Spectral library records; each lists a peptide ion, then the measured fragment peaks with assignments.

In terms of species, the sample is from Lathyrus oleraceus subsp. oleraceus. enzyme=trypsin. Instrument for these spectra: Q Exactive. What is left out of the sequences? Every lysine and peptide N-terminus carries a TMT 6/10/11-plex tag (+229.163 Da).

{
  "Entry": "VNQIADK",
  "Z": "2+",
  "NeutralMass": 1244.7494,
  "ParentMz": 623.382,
  "peaks": [[110.072, 42], [132.077, 13], [136.076, 13], [173.150, 59], [175.156, 13], [186.153, 57], [188.160, 31], [226.082, 14], [230.170, 769, "cleaved tag"], [243.109, 58], [248.181, 12], [253.244, 999], [255.249, 804], [257.257, 475], [259.272, 343], [273.212, 13], [301.244, 170, "a1"], [311.238, 12], [329.238, 137, "b1"], [346.265, 18], [349.243, 33], [351.311, 23], [356.192, 12, "NQI internal"], [359.212, 15], [376.275, 332, "y1"], [377.239, 18], [415.286, 17, "a2"], [443.281, 110, "b2"], [443.307, 13], [449.278, 15], [457.297, 13], [457.325, 23], [460.308, 55], [467.291, 16], [473.292, 11, "y2-H2O"], [491.302, 75, "y2"], [516.263, 16], [543.345, 102, "a3"], [547.340, 11], [560.288, 19], [562.339, 151, "y3"], [571.340, 196, "b3"], [614.870, 17, "precursor-NH3 2+"], [645.339, 22], [656.430, 52, "a4"], [675.424, 63, "y4"], [684.424, 86, "b4"], [693.342, 14], [699.484, 23], [700.385, 11], [755.460, 77, "b5"], [786.459, 18, "y5-NH3"], [803.480, 14, "y5"], [853.460, 15, "b6-NH3"], [870.487, 111, "b6"], [888.498, 42], [899.496, 13], [917.524, 78, "y6"], [1016.592, 32], [1071.611, 17], [1073.613, 32], [1087.629, 22], [1088.632, 73], [1090.637, 143]]
}
Confidence: 0.99

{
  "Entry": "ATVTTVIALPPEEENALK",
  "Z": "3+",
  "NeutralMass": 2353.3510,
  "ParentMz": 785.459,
  "peaks": [[110.071, 95], [120.081, 140], [136.076, 148], [167.082, 59], [173.150, 55], [195.113, 47, "PP internal"], [199.108, 110, "PE-CO internal"], [227.103, 164, "PE internal"], [230.170, 817, "cleaved tag"], [253.247, 832], [255.193, 58], [255.253, 673], [257.262, 441], [259.268, 421], [273.212, 54, "a1"], [301.207, 117, "b1"], [313.244, 51], [315.259, 118], [324.155, 74, "PPE internal"], [343.254, 123], [344.213, 87], [356.145, 101, "PEE internal"], [376.275, 629, "y1"], [384.235, 103], [401.747, 58], [402.255, 218, "b2"], [429.302, 48], [453.198, 92, "PPEE internal"], [457.297, 145], [473.329, 62, "a3"], [485.188, 62, "PEEE internal"], [489.360, 328, "y2"], [501.323, 259, "b3"], [505.318, 234], [560.397, 188, "y3"], [570.381, 132], [582.242, 82, "PPEEE internal"], [584.360, 107, "b4-H2O"], [602.372, 262, "b4"], [618.402, 120], [659.391, 114], [667.396, 403], [669.414, 60], [674.440, 143, "y4"], [675.427, 81, "a5"], [685.408, 940, "b5-H2O"], [699.424, 203], [703.418, 873, "b5"], [715.460, 91], [739.323, 76], [747.444, 62], [758.464, 54], [767.321, 71], [770.460, 117], [774.491, 125, "a6"], [802.487, 999, "b6"], [839.483, 148], [915.572, 362, "b7"], [932.524, 126, "y6"], [986.613, 306, "b8"], [1061.567, 99, "y7"], [1158.621, 349, "y8"], [1255.673, 699, "y9"], [2013.001, 137]]
}
Confidence: 0.99